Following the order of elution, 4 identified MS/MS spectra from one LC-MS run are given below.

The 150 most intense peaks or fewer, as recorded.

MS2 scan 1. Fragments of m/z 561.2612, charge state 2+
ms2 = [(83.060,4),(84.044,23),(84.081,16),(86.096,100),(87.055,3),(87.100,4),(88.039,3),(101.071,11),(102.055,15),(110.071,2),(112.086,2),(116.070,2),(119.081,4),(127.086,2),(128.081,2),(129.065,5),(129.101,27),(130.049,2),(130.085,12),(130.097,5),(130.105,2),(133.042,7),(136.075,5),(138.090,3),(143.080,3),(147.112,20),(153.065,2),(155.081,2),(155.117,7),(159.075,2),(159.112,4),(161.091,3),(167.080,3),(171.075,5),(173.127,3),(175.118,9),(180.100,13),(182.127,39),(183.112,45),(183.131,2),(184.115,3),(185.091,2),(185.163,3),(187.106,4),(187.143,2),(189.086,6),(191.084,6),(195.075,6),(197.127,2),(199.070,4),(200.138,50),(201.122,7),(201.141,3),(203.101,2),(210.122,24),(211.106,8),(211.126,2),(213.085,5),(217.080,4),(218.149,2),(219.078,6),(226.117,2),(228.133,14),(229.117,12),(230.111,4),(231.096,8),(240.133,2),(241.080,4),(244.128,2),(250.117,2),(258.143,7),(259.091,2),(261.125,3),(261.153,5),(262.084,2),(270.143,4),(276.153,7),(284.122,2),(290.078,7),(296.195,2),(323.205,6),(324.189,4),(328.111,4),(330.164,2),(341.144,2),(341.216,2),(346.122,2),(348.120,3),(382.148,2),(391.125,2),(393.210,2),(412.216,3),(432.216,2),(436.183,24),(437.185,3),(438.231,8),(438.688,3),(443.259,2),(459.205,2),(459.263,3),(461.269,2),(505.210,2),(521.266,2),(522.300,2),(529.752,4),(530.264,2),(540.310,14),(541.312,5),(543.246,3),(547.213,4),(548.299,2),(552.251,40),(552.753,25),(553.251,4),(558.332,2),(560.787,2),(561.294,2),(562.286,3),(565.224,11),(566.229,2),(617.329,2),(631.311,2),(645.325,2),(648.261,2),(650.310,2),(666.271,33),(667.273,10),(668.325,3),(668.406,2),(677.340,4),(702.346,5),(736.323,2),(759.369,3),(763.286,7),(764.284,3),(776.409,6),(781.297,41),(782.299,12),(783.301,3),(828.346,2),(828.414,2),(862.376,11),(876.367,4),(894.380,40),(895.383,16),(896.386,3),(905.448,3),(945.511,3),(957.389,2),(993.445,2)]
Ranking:
1. QVLDTEC[Carbamidomethyl]EK - 99%
Modified residues: carbamidomethylation on C7
Species: Sparus aurata
Observed mass: 1120.508 Da
What each peak is: 86.096 immonium L/I | 200.138 a2 | 781.297 y6 | 552.251 p-H2O++ | 894.380 y7 | 666.271 y5 | 129.101 y1-H2O | 552.753 p-H2O++ isotope | 436.183 y3 | 210.122 b2-H2O | 84.044 immonium E-H2O | 147.112 y1 | 84.081 immonium K-NH3 | 895.383 y7 isotope | 102.055 immonium E | 228.133 b2 | 782.299 y6 isotope | 229.117 int(LD) | 130.085 y1-NH3 | 101.071 a1 | 565.224 y4 | 667.273 y5 isotope | 211.106 b2-NH3 | 231.096 int(TE) | 438.231 b4-H2O | 201.122 int(LD-CO) | 133.042 immonium C(cam) | 290.078 int(EC[Carbamidomethyl]) | 276.153 y2 | 763.286 y6-H2O | 258.143 y2-H2O | 323.205 b3-H2O | 189.086 int(DT-CO) | 213.085 int(TE-H2O) | 217.080 int(DT) | 553.251 p-H2O++ 2nd isotope | 199.070 int(DT-H2O) | 324.189 b3-NH3 | 87.100 immonium L/I isotope | 547.213 y4-H2O | 328.111 int(DTE-H2O) | 876.367 y7-H2O | 437.185 y3 isotope | 438.688 y7-H2O++ | 764.284 y6-H2O isotope | 668.325 b6-H2O | 783.301 y6 2nd isotope | 88.039 immonium D | 896.386 y7 2nd isotope | 201.141 a2 isotope | 211.126 b2-H2O isotope | 957.389 b8-H2O | 828.346 b7-H2O | 382.148 y6-H2O++ | 648.261 y5-H2O | 346.122 int(DTE) | 566.229 y4 isotope | 330.164 int(LDT) | 262.084 int(EC[Carbamidomethyl]-CO) | 459.205 int(LDTE) | 203.101 int(TE-CO) | 341.216 b3 | 391.125 int(TEC[Carbamidomethyl]) | 993.445 y8

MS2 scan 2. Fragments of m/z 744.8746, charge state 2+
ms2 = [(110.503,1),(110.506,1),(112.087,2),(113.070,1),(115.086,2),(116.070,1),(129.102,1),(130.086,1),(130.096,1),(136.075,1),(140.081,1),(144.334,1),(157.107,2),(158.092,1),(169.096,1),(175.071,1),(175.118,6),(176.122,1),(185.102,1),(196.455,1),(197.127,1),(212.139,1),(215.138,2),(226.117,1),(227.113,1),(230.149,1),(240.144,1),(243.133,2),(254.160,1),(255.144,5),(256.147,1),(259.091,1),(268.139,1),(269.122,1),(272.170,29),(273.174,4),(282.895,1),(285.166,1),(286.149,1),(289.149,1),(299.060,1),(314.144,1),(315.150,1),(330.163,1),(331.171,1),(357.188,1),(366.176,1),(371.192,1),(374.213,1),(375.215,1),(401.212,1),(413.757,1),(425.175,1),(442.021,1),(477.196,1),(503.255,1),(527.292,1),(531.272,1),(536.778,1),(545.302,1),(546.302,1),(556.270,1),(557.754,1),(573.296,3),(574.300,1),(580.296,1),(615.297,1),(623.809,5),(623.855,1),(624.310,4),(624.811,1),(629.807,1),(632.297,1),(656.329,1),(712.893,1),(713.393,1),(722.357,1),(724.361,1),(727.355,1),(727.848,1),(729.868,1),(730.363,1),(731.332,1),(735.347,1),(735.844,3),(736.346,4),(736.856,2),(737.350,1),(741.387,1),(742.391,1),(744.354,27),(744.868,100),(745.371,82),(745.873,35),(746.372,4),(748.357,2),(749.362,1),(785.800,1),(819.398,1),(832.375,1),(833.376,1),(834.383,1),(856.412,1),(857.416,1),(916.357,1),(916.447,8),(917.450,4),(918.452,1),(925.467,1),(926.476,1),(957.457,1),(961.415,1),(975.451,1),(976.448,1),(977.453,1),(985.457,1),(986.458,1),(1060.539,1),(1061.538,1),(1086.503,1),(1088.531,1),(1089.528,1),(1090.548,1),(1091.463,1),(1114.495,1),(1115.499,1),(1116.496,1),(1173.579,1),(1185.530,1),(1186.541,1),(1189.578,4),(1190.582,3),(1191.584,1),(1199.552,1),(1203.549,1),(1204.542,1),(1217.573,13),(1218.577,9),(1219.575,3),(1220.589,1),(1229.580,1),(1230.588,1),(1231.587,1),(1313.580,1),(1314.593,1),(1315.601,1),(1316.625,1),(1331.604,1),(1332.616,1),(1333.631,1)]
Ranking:
1. LESSRPAPSYEPR - 99%
Modified residues: none
Observed mass: 1487.735 Da
What each peak is: 744.868 p++ | 745.371 p++ isotope | 745.873 p++ 2nd isotope | 272.170 y2 | 1217.573 b11 | 1218.577 b11 isotope | 916.447 y8 | 175.118 y1 | 623.809 y11++ | 255.144 y2-NH3 | 917.450 y8 isotope | 1189.578 a11 | 273.174 y2 isotope | 746.372 p++ 3rd isotope | 624.310 y11++ isotope | 573.296 b5 | 1190.582 a11 isotope | 1219.575 b11 2nd isotope | 112.087 immonium R-NH3 | 243.133 b2 | 215.138 a2 | 748.357 y6 | 157.107 y1-H2O | 158.092 y1-NH3 | 624.811 y11++ 2nd isotope | 1089.528 b10 isotope | 136.075 immonium Y | 574.300 b5 isotope | 1088.531 b10 | 1191.584 a11 2nd isotope | 749.362 y6 isotope | 1229.580 y11-NH3 | 918.452 y8 2nd isotope | 1060.539 a10 | 724.361 b7-NH3 | 713.393 a7 | 1230.588 y11-NH3 isotope | 254.160 y2-H2O | 741.387 b7 | 545.302 a5 | 256.147 y2-NH3 isotope | 331.171 int(SSR) | 556.270 b5-NH3 | 925.467 b9 | 477.196 int(PSYE) | 169.096 int(PA) | 175.071 int(SS) | 819.398 y7 | 1061.538 a10 isotope | 176.122 y1 isotope | 731.332 y6-NH3 | 536.778 y9++ | 401.212 y3 | 330.163 b3 | 580.296 y10++ | 1231.587 y11-NH3 2nd isotope | 742.391 b7 isotope | 1220.589 b11 3rd isotope | 615.297 y11-NH3++ | 371.192 b7++ | 1199.552 b11-H2O | 926.476 b9 isotope | 546.302 a5 isotope
Likely also present: RQLEEAEEEAQR [z=2] - 285.166 b2 | 374.213 y3 | 503.255 y4 | 527.292 b4 | 632.297 y5 | 656.329 b5 | 832.375 y7 | 856.412 b7 | 961.415 y8 | 985.457 b8 | 1114.495 b9 | 1185.530 b10 | 1203.549 y10 | 1331.604 y11

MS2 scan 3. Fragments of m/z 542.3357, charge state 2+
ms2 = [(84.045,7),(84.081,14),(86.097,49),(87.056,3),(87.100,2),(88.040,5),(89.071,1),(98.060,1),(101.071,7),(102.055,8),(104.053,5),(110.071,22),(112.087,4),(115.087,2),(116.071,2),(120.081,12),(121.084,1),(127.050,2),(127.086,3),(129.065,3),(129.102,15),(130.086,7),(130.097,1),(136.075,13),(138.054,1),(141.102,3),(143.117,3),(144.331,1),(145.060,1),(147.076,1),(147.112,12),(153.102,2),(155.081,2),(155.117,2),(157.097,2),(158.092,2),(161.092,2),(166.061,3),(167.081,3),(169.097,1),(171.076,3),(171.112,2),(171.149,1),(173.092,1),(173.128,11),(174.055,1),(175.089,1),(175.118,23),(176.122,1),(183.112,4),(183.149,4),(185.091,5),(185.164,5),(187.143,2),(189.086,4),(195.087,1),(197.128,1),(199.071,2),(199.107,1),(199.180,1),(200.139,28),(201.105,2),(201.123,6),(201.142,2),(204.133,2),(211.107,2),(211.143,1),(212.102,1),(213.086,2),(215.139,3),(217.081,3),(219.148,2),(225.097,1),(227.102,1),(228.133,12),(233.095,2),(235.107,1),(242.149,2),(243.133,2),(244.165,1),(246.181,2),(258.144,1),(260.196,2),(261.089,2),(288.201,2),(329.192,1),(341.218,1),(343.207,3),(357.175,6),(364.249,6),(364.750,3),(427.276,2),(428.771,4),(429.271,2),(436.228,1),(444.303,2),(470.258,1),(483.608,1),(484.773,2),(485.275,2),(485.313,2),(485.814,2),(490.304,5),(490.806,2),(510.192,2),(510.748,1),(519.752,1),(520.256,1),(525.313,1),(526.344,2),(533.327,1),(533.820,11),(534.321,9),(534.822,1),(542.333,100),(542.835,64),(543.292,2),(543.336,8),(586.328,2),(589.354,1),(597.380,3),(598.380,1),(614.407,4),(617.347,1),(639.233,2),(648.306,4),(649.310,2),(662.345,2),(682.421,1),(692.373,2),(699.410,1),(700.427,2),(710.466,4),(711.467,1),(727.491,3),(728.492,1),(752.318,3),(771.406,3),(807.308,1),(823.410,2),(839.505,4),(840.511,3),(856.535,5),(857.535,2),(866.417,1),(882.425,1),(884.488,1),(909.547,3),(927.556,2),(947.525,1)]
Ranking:
1. NIELAVIRR - 99%
Modified residues: none
Species: Sparus aurata
Observed mass: 1082.657 Da
What each peak is: 542.333 p++ | 542.835 p++ isotope | 86.097 immonium L/I | 200.139 a2 | 175.118 y1 | 228.133 b2 | 533.820 p-NH3++ | 534.321 p-NH3++ isotope | 543.336 p++ 2nd isotope | 102.055 immonium E | 84.045 immonium E-H2O | 364.249 y6++ | 357.175 b3 | 856.535 y7 | 839.505 y7-NH3 | 710.466 y6-NH3 | 614.407 y5 | 428.771 y7++ | 112.087 immonium R-NH3 | 597.380 y5-NH3 | 87.056 a1 | 364.750 y6++ isotope | 840.511 y7-NH3 isotope | 909.547 b8 | 727.491 y6 | 429.271 y7++ isotope | 201.142 a2 isotope | 526.344 y4-NH3 | 857.535 y7 isotope | 87.100 immonium L/I isotope | 158.092 y1-NH3 | 211.107 b2-NH3 | 427.276 y3-NH3 | 444.303 y3 | 485.313 y8++ | 470.258 b4 | 711.467 y6-NH3 isotope | 534.822 p-NH3++ 2nd isotope | 533.327 p-H2O++ | 176.122 y1 isotope | 598.380 y5-NH3 isotope | 728.492 y6 isotope

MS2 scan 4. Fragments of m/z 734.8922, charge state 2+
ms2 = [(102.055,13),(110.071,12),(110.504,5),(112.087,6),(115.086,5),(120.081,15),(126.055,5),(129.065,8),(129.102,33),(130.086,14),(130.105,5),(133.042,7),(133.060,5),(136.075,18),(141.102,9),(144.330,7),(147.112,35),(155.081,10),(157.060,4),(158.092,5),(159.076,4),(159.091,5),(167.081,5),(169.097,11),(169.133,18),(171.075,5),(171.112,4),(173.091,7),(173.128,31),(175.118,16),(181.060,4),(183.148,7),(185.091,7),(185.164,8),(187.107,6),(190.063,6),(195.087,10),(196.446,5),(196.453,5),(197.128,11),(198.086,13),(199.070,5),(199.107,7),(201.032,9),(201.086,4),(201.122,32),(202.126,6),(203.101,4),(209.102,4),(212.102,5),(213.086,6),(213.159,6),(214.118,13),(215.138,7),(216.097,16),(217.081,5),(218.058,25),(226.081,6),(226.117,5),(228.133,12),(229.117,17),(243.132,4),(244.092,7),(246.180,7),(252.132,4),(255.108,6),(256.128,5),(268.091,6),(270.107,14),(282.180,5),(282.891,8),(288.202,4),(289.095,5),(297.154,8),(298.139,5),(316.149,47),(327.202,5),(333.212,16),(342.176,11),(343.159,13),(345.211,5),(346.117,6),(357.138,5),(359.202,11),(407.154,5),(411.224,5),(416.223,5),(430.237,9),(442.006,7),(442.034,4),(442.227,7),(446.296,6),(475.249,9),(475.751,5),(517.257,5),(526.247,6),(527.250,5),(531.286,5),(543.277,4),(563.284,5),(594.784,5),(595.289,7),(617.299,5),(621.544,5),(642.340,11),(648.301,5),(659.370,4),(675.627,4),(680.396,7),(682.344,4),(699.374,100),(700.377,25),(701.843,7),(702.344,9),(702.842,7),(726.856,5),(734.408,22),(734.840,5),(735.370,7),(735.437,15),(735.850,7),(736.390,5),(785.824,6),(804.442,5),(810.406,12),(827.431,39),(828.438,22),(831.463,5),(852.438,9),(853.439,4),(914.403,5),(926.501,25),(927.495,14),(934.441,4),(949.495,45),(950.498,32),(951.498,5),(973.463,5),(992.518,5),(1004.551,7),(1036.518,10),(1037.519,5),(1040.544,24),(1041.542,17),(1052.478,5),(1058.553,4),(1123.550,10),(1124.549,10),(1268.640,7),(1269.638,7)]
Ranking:
1. SLDLNVQPATAPSR - 99%
Modified residues: none
Species: Sparus aurata
Observed mass: 1467.770 Da
What each peak is: 699.374 y7 | 316.149 b3 | 827.431 y8 | 201.122 b2 | 173.128 a2 | 926.501 y9 | 700.377 y7 isotope | 1040.544 y10 | 828.438 y8 isotope | 1041.542 y10 isotope | 175.118 y1 | 343.159 int(DLN) | 810.406 y8-NH3 | 642.340 b6 | 359.202 y3 | 342.176 y3-NH3 | 430.237 y4 | 297.154 int(QPA) | 442.227 int(DLNV) | 526.247 b5-NH3 | 112.087 immonium R-NH3 | 202.126 b2 isotope | 298.139 b3-H2O | 158.092 y1-NH3 | 256.128 int(APS) | 531.286 y5 | 327.202 int(LNV) | 411.224 b4-H2O | 682.344 y7-NH3 | 543.277 b5
Likely also present: GC[Carbamidomethyl]QSSPGDFSISVK [z=2] - 147.112 y1 | 218.058 b2 | 246.180 y2 | 333.212 y3 | 346.117 b3 | 446.296 y4 | 680.396 y6 | 852.438 y8 | 949.495 y9 | 1036.518 y10 | 1123.550 y11

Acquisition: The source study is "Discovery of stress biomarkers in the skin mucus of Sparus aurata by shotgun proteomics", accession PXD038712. Species of origin: Sparus aurata. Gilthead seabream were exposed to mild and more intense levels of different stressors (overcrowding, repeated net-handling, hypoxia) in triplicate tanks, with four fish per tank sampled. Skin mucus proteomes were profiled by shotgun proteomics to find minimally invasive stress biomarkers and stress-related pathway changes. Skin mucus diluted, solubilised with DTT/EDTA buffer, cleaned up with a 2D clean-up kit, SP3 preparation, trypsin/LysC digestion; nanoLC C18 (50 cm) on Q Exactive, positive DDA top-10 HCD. Conditions of this sample: material: skin mucus; treatment: hypoxia. The protein sample was treated with trypsin for digestion. Measurements were performed with Q Exactive as the instrument.